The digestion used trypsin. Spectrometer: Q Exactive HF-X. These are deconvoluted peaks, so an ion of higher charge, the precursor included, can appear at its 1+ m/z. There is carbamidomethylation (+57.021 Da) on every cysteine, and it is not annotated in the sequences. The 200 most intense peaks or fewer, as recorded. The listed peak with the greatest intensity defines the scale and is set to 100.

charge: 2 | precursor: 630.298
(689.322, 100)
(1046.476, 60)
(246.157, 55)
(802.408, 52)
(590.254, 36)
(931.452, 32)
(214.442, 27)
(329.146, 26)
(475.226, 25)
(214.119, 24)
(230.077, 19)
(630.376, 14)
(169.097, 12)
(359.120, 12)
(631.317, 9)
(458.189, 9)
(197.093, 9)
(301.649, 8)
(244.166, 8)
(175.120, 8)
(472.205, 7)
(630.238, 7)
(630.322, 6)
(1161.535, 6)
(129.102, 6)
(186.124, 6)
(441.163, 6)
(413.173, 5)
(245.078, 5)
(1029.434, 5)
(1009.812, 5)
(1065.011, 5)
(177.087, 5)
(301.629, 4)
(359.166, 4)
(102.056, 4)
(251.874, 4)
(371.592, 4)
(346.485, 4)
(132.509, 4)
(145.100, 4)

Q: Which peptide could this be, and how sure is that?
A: VNDEIVDNDAR (0.99)

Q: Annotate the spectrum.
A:
- 102.056: Imm-E
- 175.120: y1
- 186.124: a2
- 197.093: b2-NH3
- 214.119: b2
- 230.077: internal ND
- 245.078: internal DE
- 246.157: y2
- 329.146: b3
- 359.120: internal NDE
- 441.163: b4-NH3
- 458.189: b4
- 472.205: internal NDEI
- 475.226: y4
- 590.254: y5
- 689.322: y6
- 802.408: y7
- 931.452: y8
- 1046.476: y9

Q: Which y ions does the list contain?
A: y1, y2, y4, y5, y6, y7, y8 and y9.

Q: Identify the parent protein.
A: Annexin (XELAEV_18010117mg, A0A974DTL0), residues 186 to 196; the same sequence is also encoded elsewhere (other genes: 2).

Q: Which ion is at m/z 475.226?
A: At m/z 475.226: y4, corresponding to the last 4 residues (NDAR), charge 1+.

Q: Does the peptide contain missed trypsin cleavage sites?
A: None.